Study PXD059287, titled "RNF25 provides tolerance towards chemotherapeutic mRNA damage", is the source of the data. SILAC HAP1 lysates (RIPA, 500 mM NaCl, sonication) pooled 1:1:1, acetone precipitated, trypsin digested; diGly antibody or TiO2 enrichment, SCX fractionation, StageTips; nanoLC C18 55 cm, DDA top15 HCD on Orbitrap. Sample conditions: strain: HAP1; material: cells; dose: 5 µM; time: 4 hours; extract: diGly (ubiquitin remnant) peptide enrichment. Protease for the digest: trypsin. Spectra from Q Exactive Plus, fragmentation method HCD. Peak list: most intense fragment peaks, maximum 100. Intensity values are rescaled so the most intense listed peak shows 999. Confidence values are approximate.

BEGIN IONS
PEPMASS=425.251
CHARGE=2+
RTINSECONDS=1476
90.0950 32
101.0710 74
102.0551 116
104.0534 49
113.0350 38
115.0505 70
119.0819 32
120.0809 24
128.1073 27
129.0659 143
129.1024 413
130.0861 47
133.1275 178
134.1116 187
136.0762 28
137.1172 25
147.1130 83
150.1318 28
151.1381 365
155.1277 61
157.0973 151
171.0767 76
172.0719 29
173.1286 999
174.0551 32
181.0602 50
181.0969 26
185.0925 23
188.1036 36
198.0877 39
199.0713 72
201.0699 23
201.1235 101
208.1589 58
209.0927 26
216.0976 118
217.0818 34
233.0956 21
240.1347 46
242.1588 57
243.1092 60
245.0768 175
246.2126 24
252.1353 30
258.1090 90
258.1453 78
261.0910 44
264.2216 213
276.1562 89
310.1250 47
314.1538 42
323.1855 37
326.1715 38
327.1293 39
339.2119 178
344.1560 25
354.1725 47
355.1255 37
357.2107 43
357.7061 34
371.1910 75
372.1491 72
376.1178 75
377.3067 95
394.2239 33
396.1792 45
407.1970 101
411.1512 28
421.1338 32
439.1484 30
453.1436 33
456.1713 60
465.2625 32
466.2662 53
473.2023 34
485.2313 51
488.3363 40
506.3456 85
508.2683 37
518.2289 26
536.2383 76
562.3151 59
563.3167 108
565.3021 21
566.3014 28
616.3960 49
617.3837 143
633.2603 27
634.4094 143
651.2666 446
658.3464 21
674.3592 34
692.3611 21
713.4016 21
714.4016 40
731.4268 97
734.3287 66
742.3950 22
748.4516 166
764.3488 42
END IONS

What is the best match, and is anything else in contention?
TNQEILK[+4.0251] - 0.99

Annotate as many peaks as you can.
151.1381,y1
264.2216,y2
377.3067,y3
506.3456,y4
634.4094,y5
748.4516,y6
216.0976,b2
344.1560,b3
473.2023,b4
133.1275,y1-H2O
134.1116,y1-NH3
246.2126,y2-H2O
488.3363,y4-H2O
616.3960,y5-H2O
617.3837,y5-NH3
731.4268,y6-NH3
198.0877,b2-H2O
199.0713,b2-NH3
327.1293,b3-NH3
456.1713,b4-NH3
188.1036,a2
371.1910,internal QEI
372.1491,internal NQE
101.0710,imm. Q
102.0551,imm. E

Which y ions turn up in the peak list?
y1, y2, y3, y4, y5 and y6.

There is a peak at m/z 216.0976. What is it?
What appears at m/z 216.0976 is b2, namely the first 2 residues (TN), charge 1+.

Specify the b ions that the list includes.
b2, b3 and b4.

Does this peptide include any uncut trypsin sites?
No missed sites.